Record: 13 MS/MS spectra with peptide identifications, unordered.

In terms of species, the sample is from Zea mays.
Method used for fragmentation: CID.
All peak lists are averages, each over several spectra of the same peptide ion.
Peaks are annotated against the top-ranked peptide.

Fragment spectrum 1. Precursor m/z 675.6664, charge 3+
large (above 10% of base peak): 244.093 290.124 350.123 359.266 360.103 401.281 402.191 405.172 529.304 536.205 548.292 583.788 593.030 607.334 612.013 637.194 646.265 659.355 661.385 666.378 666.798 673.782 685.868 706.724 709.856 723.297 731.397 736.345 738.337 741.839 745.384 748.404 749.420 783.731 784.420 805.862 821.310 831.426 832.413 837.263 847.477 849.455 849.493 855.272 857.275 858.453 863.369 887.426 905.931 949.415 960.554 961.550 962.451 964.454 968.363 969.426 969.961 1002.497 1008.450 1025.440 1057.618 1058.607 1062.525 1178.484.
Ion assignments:
847.477,y8
748.404,y7
1057.618,y10
855.272,b8
968.363,b9
529.304,y10++
1058.607,y10 M+1
661.385,y6
548.292,y5
731.397,y7-NH3
402.191,int. QSVS
961.550,y9 M+1
837.263,b8-H2O
960.554,y9
360.103,int. EDD
1178.484,b11
350.123,int. YGE
Suggested sequence: SMGYGEDDLPLVSLQSVSK, 90%
PTMs: none | Calculated monoisotopic mass: 2023.9772 Da | Matched intensity: 45% | Cleavages seen: 7 of 18 | Stretches of unproven order: S1-D8, Q15-K19

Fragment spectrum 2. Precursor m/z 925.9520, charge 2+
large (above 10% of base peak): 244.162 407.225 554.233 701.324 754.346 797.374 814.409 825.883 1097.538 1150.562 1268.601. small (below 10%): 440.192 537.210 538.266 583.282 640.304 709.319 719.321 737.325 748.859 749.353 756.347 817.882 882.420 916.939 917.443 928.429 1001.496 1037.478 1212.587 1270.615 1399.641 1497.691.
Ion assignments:
825.883,y14++
797.374,y13++
701.324,y5
1097.538,y8
754.346,b8
244.162,y2
1268.601,y10
407.225,y3
814.409,y6
1150.562,b11
538.266,y4
917.443,precursor-H2O++ M+1
640.304,b7
583.282,b6
916.939,precursor-H2O++
1399.641,y11
737.325,b8-NH3
1037.478,b10
882.420,y15++
Suggested sequence: SIGPPMGNPWIYMYPK, 99%
PTMs: none | Calculated monoisotopic mass: 1849.8895 Da | Matched intensity: 83% | Cleavages seen: 12 of 15 | Stretches of unproven order: P9-W10, P15-K16

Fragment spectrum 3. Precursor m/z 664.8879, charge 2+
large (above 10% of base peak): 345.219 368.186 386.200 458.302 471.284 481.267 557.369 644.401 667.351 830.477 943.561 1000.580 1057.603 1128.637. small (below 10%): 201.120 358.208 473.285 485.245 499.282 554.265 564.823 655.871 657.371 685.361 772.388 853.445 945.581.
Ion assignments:
830.477,y7
644.401,y6
1057.603,y10
1128.637,y11
1000.580,y9
943.561,y8
557.369,y5
458.302,y4
368.186,b5-H2O
471.284,a6
386.200,b5
667.351,b7-H2O
345.219,y3
481.267,b6-H2O
685.361,b7
657.371,a7
564.823,y11++
499.282,b6
655.871,precursor-H2O++
772.388,b8
358.208,a5
201.120,b2
853.445,b9-H2O
Suggested sequence: SLAGGLWSVLGLR, 99%
PTMs: none | Calculated monoisotopic mass: 1327.7612 Da | Matched intensity: 97% | Cleavages seen: 9 of 12 | Stretches of unproven order: S1-L2, G11-R13

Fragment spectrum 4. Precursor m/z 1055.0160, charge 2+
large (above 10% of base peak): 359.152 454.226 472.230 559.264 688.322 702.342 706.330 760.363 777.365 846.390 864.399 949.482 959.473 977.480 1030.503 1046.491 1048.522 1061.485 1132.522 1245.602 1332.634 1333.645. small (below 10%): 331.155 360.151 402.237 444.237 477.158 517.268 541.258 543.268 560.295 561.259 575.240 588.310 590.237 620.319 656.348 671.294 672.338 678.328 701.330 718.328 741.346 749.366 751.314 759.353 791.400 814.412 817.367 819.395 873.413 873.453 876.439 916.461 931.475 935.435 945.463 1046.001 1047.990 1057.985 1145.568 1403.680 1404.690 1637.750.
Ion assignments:
1061.485,y9
1132.522,y10
1048.522,b11
959.473,b10-H2O
977.480,b10
864.399,b9
472.230,b5
777.365,b8
706.330,b7
559.264,b6
1046.491,precursor-NH3++
1030.503,b11-H2O
1333.645,y12 M+1
846.390,b9-H2O
1332.634,y12
702.342,y6
359.152,b4
688.322,b7-H2O
1245.602,y11
454.226,b5-H2O
949.482,a10
759.353,b8-H2O
1046.001,precursor-H2O++
541.258,b6-H2O
444.237,a5
331.155,a4
819.395,y15++
360.151,int. PFD
1404.690,y13 M+1
817.367,y7
749.366,a8
402.237,y3
517.268,y4
678.328,a7
1637.750,y15
1403.680,y13
1145.568,b12
916.461,y17-H2O++
945.463,y18-NH3++
Suggested sequence: SN[+0.9840]GVISFASIAPFDNADVQR, 99%
PTMs: deamidation on N2 | Calculated monoisotopic mass: 2108.0174 Da | Matched intensity: 84% | Cleavages seen: 13 of 19 | Stretches of unproven order: S1-V4, N15-A16, V18-R20

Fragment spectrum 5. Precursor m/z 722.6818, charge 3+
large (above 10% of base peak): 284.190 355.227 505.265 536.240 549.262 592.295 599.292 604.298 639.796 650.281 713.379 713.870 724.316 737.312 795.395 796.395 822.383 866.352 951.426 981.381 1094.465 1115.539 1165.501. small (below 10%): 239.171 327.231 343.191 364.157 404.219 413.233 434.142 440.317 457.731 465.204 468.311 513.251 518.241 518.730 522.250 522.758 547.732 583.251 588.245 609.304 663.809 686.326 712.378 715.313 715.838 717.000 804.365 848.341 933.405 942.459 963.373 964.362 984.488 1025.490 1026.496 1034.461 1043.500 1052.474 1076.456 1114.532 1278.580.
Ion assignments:
822.383,y8
592.295,y6
951.426,y9
795.395,b8
505.265,y5
599.292,b12-H2O++
663.809,b13-H2O++
942.459,b9
804.365,y8-H2O
1052.474,y10
717.000,precursor-NH3+++
1026.496,b10-H2O M+1
522.250,b10++
1043.500,b10
1025.490,b10-H2O
1034.461,y10-H2O
933.405,y9-H2O
343.191,b4
1114.532,b11
404.219,y4
513.251,b10-H2O++
686.326,y13++
522.758,b10++ M+1
Suggested sequence: SAALLHDSFTATETESTAASR, 99%
PTMs: none | Calculated monoisotopic mass: 2165.0237 Da | Matched intensity: 28% | Cleavages seen: 10 of 20 | Stretches of unproven order: S1-L4, L5-S8, T14-E15, A18-R21

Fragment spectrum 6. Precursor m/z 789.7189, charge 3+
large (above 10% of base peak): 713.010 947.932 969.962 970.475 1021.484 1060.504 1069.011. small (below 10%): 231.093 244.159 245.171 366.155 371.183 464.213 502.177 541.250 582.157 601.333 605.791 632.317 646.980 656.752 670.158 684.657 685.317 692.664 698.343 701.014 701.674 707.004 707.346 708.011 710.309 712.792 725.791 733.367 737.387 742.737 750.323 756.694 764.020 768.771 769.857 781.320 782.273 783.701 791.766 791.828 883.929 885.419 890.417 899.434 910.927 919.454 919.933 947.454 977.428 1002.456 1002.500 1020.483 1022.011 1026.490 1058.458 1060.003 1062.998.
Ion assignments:
713.010,y20+++
1069.011,y20++
970.475,y18++ M+1
969.962,y18++
1060.504,y20-NH3++
883.929,y16++
783.701,precursor-H2O+++
1020.483,y19++
919.454,y17++
737.387,y6
231.093,b2
910.927,y17-NH3++
244.159,y2
1060.003,y20-H2O++
371.183,int. PTTA
1002.500,y8
Suggested sequence: TEPTTATTTTTSTAQHHQLDPK, 90%
PTMs: none | Calculated monoisotopic mass: 2366.1350 Da | Matched intensity: 54% | Cleavages seen: 8 of 21 | Stretches of unproven order: T1-E2, T7-A14, Q15-H16, H17-D20, P21-K22

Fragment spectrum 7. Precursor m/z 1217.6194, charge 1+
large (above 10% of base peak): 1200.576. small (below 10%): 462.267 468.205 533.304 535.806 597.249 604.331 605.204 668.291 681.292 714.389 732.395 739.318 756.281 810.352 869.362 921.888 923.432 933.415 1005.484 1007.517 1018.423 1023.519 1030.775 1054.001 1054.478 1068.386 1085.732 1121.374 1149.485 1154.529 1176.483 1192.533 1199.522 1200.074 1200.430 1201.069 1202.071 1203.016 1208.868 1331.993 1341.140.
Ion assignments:
1200.576,precursor-NH3
923.432,b9-NH3
597.249,b5-NH3
668.291,b6-NH3
462.267,y4
810.352,b8-NH3
533.304,y5
732.395,y7
604.331,y6
739.318,b7-NH3
1054.478,b10-NH3
Suggested sequence: QLEDQAAAIMK, 90%
PTMs: none | Calculated monoisotopic mass: 1216.6122 Da | Matched intensity: 69% | Cleavages seen: 4 of 10 | Stretches of unproven order: Q1-D4, A8-K11

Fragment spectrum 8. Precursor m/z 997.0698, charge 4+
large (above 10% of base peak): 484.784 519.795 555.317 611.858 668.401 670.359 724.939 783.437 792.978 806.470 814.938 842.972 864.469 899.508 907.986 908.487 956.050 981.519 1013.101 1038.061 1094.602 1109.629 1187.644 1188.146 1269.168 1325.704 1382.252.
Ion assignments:
668.401,b13++
611.858,b12++
555.317,b11++
724.939,b14++
981.519,y16++
1269.168,y20++
908.487,y15++ M+1
1094.602,y18++
1038.061,y17++
864.469,y14++
519.795,b10++
907.986,y15++
806.470,b15++
899.508,b16++
956.050,b17++
783.437,b7
814.938,y13++
1109.629,b11
1325.704,y21++
1382.252,y22++
670.359,b6
Suggested sequence: SQRNALLIAAALLLYWILFSVTQLVVRLEQMQQR, 90%
PTMs: none | Calculated monoisotopic mass: 3984.2499 Da | Matched intensity: 86% | Cleavages seen: 14 of 33 | Stretches of unproven order: S1-L6, I8-A10, T22-R34

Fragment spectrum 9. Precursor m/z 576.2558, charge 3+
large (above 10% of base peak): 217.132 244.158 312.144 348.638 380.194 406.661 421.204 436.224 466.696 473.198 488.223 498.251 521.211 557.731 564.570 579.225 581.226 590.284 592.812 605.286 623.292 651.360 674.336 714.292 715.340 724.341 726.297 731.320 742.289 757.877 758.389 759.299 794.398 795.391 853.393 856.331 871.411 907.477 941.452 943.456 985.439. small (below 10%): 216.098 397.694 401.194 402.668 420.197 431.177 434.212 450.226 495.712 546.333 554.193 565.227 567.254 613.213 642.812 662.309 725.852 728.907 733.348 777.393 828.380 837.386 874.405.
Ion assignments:
579.225,b4
724.341,y6
623.292,y5
742.289,b5
856.331,b6
714.292,a5
871.411,y7
985.439,y8
853.393,y7-H2O
312.144,y5++
605.286,y5-H2O
431.177,int. TAEE
401.194,b3-H2O
Suggested sequence: RFDC[+57.0215]YNFTAEEFK, 90%
PTMs: carbamidomethylation on C4 | Calculated monoisotopic mass: 1725.7457 Da | Matched intensity: 44% | Cleavages seen: 5 of 12 | Stretches of unproven order: R1-C4, A9-K13

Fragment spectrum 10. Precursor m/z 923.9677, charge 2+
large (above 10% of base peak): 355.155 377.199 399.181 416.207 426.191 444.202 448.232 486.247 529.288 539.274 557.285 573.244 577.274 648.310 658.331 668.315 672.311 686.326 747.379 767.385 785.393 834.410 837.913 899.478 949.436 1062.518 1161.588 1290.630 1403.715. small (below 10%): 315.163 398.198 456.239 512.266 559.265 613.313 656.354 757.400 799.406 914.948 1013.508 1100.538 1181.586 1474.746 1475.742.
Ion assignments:
444.202,b5
1062.518,y10
949.436,y9
686.326,b7
557.285,b6
785.393,b8
1290.630,y12
1161.588,y11
426.191,b5-H2O
648.310,y6
834.410,y8
1403.715,y13
539.274,b6-H2O
416.207,a5
577.274,y5
448.232,y4
529.288,a6
747.379,y7
767.385,b8-H2O
668.315,b7-H2O
658.331,a7
837.913,y16++
377.199,y3
355.155,b4-H2O
914.948,precursor-H2O++
1013.508,b10
757.400,a8
1475.742,y14 M+1
1474.746,y14
559.265,y5-H2O
1181.586,b12-H2O
1100.538,b11
Suggested sequence: TAEAAIEVIDSVAEATEK, 99%
PTMs: none | Calculated monoisotopic mass: 1845.9208 Da | Matched intensity: 89% | Cleavages seen: 13 of 17 | Stretches of unproven order: T1-A2, E3-A4, T16-K18

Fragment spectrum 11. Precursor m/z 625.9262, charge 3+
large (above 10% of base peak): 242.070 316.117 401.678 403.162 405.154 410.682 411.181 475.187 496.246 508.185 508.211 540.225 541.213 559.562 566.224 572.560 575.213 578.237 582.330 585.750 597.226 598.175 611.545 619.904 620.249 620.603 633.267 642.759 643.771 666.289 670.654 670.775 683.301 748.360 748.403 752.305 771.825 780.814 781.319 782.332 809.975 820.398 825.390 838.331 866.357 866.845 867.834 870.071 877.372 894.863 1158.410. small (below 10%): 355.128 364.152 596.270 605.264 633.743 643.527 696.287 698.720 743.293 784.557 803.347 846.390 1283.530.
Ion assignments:
670.775,y14++
752.305,y15++
877.372,y9
683.301,y7
620.249,precursor-NH3+++
894.863,y20++
780.814,y16++
597.226,b14++
633.267,y13-H2O++
401.678,y8-H2O++
316.117,b5
410.682,y8++
866.845,y19++ M+1
866.357,y19++
575.213,b8-H2O
355.128,b6-H2O
633.743,y13-NH3++
596.270,y6
1283.530,y13
743.293,y15-H2O++
Suggested sequence: SGGGGGYGN[+0.9840]SGFGHSSGGYGR, 99%
PTMs: deamidation on N9 | Calculated monoisotopic mass: 1874.7568 Da | Matched intensity: 39% | Cleavages seen: 10 of 20 | Stretches of unproven order: N9-F12, S16-R21

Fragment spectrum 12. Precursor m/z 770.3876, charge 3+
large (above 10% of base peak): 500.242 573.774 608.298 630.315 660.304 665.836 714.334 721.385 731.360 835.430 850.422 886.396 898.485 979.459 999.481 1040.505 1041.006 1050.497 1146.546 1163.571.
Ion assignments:
1050.497,y9
979.459,y8
886.396,b8
999.481,b9
573.774,b10++
660.304,b6
630.315,b11++
665.836,b12++
721.385,y6
850.422,y7
1146.546,b10
500.242,b9++
1163.571,y10
608.298,y5
Suggested sequence: RAEMTAPELFIAEEINAEFK, 90%
PTMs: none | Calculated monoisotopic mass: 2308.1409 Da | Matched intensity: 82% | Cleavages seen: 9 of 19 | Stretches of unproven order: R1-A6, P7-E8, N16-K20

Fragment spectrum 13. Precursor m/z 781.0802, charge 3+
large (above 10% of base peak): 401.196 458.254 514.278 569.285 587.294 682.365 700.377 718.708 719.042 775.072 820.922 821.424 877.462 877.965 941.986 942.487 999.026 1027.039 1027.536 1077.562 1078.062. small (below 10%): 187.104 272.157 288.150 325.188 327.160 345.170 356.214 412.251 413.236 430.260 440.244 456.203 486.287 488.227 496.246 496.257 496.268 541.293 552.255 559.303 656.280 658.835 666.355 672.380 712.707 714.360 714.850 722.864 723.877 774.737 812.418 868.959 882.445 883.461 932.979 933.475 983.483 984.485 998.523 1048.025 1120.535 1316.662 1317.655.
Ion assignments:
821.424,y13++
942.487,y15++
877.965,y14++
1078.062,y18++
1027.536,y17++
719.042,y18+++
999.026,y16++
569.285,b6-H2O
587.294,b6
700.377,b7
775.072,precursor-H2O+++
682.365,b7-H2O
401.196,int. TGLE
458.254,b5
430.260,a5
440.244,b5-H2O
658.835,y10++
288.150,b3
345.170,b4
933.475,y15-H2O++
327.160,b4-H2O
714.360,y11-H2O++
1317.655,y10 M+1
1316.662,y10
812.418,y13-H2O++
656.280,y4
496.257,y3
1120.535,y8
672.380,a7
984.485,y7 M+1
882.445,y6
187.104,b2
868.959,y14-H2O++
552.255,y8-NH3++
983.483,y7
714.850,y11-NH3++
413.236,int. GLEL
356.214,int. LEL
559.303,a6
272.157,int. TGL
883.461,y6 M+1
Suggested sequence: SVTGLELPVQ[+0.9840]PVHTLIC[+57.0215]YWK, 99%
PTMs: deamidation on Q10 and carbamidomethylation on C17 | Calculated monoisotopic mass: 2340.2188 Da | Matched intensity: 66% | Cleavages seen: 12 of 19 | Stretches of unproven order: S1-V2, P8-Q10, P11-V12, Y18-K20